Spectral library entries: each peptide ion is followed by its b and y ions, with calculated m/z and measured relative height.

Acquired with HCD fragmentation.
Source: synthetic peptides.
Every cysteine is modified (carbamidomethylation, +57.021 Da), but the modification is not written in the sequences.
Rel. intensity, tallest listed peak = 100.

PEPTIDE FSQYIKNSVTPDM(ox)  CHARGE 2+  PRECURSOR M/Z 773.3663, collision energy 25
166.053 ... 8 <y1>
235.108 ... 1 <b2>
281.080 ... 8 <y2>
363.166 ... 4 <b3>
378.133 ... 100 <y3>
479.181 ... 20 <y4>
484.745 ... 1 <b8^2>
526.230 ... 6 <b4>
578.249 ... 1 <y5>
584.803 ... 1 <b10^2>
633.330 ... 1 <b11^2>
639.314 ... 6 <b5>
656.316 ... 1 <y11^2>
665.281 ... 1 <y6>
690.843 ... 1 <b12^2>
699.832 ... 1 <y12^2>
767.409 ... 1 <b6>
779.324 ... 1 <y7>
881.452 ... 2 <b7>
907.419 ... 6 <y8>
968.484 ... 1 <b8>
1020.503 ... 4 <y9>
1067.552 ... 6 <b9>
1168.600 ... 18 <b10>
1183.566 ... 3 <y10>
1311.625 ... 1 <y11>
1380.679 ... 1 <b12>
1398.657 ... 1 <y12>

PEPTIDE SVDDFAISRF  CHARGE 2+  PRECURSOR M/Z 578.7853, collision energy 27
166.086 ... 4 <y1>
187.108 ... 73 <b2>
302.135 ... 18 <b3>
322.187 ... 6 <y2>
370.708 ... 2 <y6^2>
409.219 ... 40 <y3>
417.162 ... 18 <b4>
485.735 ... 1 <y8^2>
496.246 ... 2 <b9^2>
522.303 ... 41 <y4>
535.269 ... 1 <y9^2>
564.230 ... 5 <b5>
593.341 ... 62 <y5>
635.267 ... 5 <b6>
740.409 ... 29 <y6>
748.351 ... 1 <b7>
835.383 ... 1 <b8>
855.436 ... 21 <y7>
970.463 ... 100 <y8>
991.484 ... 2 <b9>
1069.531 ... 1 <y9>

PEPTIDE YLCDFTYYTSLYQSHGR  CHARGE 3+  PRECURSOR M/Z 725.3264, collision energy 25
175.119 ... 2 <y1>
232.140 ... 3 <y2>
277.155 ... 27 <b2>
369.199 ... 4 <y3>
374.180 ... 3 <y6^2>
430.722 ... 2 <y7^2>
437.185 ... 9 <b3>
456.231 ... 10 <y4>
474.238 ... 2 <y8^2>
524.762 ... 3 <y9^2>
552.212 ... 3 <b4>
584.290 ... 9 <y5>
606.294 ... 6 <y10^2>
687.826 ... 9 <y11^2>
699.281 ... 2 <b5>
738.349 ... 14 <y12^2>
747.353 ... 16 <y6>
800.328 ... 2 <b6>
811.884 ... 19 <y13^2>
860.437 ... 5 <y7>
869.397 ... 27 <y14^2>
947.469 ... 12 <y8>
949.412 ... 100 <y15^2>
963.392 ... 3 <b7>
1005.954 ... 8 <y16^2>
1048.517 ... 12 <y9>
1211.580 ... 10 <y10>
1374.644 ... 4 <y11>
1475.691 ... 2 <y12>

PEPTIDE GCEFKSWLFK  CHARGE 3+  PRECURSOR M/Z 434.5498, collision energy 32
147.113 ... 100 <y1>
218.059 ... 29 <b2>
294.181 ... 82 <y2>
407.265 ... 49 <y3>
478.274 ... 15 <y7^2>
593.345 ... 24 <y4>
622.810 ... 17 <y9^2>
680.377 ... 67 <y5>
808.472 ... 23 <y6>

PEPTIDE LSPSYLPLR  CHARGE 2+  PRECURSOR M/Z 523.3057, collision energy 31
175.119 ... 5 <y1>
201.123 ... 10 <b2>
288.203 ... 1 <y2>
298.176 ... 1 <b3>
374.721 ... 1 <y6^2>
385.256 ... 16 <y3>
423.248 ... 100 <y7^2>
466.764 ... 6 <y8^2>
498.340 ... 9 <y4>
548.271 ... 1 <b5>
661.403 ... 18 <y5>
748.435 ... 21 <y6>
845.488 ... 23 <y7>
932.520 ... 3 <y8>

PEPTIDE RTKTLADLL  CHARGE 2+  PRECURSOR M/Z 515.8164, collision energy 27
132.102 ... 10 <y1>
245.186 ... 20 <y2>
258.156 ... 2 <b2>
300.695 ... 2 <b5^2>
336.214 ... 8 <b6^2>
360.213 ... 2 <y3>
386.251 ... 4 <b3>
393.727 ... 73 <b7^2>
431.250 ... 1 <y4>
450.269 ... 100 <b8^2>
487.299 ... 5 <b4>
544.334 ... 1 <y5>
600.383 ... 12 <b5>
671.420 ... 25 <b6>
786.447 ... 43 <b7>
874.524 ... 1 <y8>
899.531 ... 12 <b8>

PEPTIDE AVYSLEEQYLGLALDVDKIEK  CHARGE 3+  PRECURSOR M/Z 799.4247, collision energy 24
147.113 ... 10 <y1>
171.113 ... 51 <b2>
276.155 ... 5 <y2>
334.176 ... 25 <b3>
421.208 ... 17 <b4>
534.292 ... 5 <b5>
731.430 ... 6 <y6>
738.919 ... 7 <y13^2>
802.948 ... 14 <y14^2>
846.457 ... 12 <y7>
867.470 ... 41 <y15^2>
931.991 ... 93 <y16^2>
959.541 ... 8 <y8>
988.533 ... 58 <y17^2>
1030.578 ... 11 <y9>
1032.049 ... 100 <y18^2>
1113.581 ... 97 <y19^2>
1200.683 ... 16 <y11>

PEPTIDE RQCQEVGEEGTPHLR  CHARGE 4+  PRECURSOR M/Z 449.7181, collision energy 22
175.119 ... 3 <y1>
223.102 ... 2 <b3^2>
261.661 ... 3 <y4^2>
285.167 ... 11 <b2>
287.132 ... 7 <b4^2>
288.203 ... 2 <y2>
312.185 ... 1 <y5^2>
332.502 ... 3 <y9^3>
340.696 ... 5 <y6^2>
351.653 ... 27 <b5^2>
365.524 ... 7 <y10^3>
401.187 ... 3 <b6^2>
405.217 ... 15 <y7^2>
425.262 ... 1 <y3>
429.698 ... 1 <b7^2>
445.198 ... 13 <b3>
469.738 ... 7 <y8^2>
498.249 ... 100 <y9^2>
522.315 ... 28 <y4>
547.783 ... 38 <y10^2>
573.256 ... 18 <b4>
612.304 ... 7 <y11^2>
623.362 ... 3 <y5>
680.384 ... 12 <y6>
702.299 ... 49 <b5>
801.367 ... 3 <b6>
809.426 ... 7 <y7>
858.389 ... 1 <b7>
995.490 ... 2 <y9>

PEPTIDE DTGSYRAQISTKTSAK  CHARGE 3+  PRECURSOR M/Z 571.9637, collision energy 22
147.113 ... 4 <y1>
217.082 ... 30 <b2>
274.103 ... 1 <b3>
318.190 ... 1 <y6^2>
340.654 ... 1 <b6^2>
361.135 ... 3 <b4>
361.706 ... 5 <y7^2>
406.230 ... 3 <y4>
418.248 ... 2 <y8^2>
440.201 ... 6 <b8^2>
496.743 ... 4 <b9^2>
517.796 ... 1 <y10^2>
540.259 ... 3 <b10^2>
595.846 ... 3 <y11^2>
635.372 ... 4 <y6>
677.378 ... 12 <y12^2>
680.300 ... 1 <b6>
720.894 ... 10 <y13^2>
722.404 ... 10 <y7>
749.405 ... 100 <y14^2>
784.389 ... 3 <b15^2>
799.928 ... 1 <y15^2>
835.488 ... 3 <y8>
879.396 ... 4 <b8>
992.480 ... 1 <b9>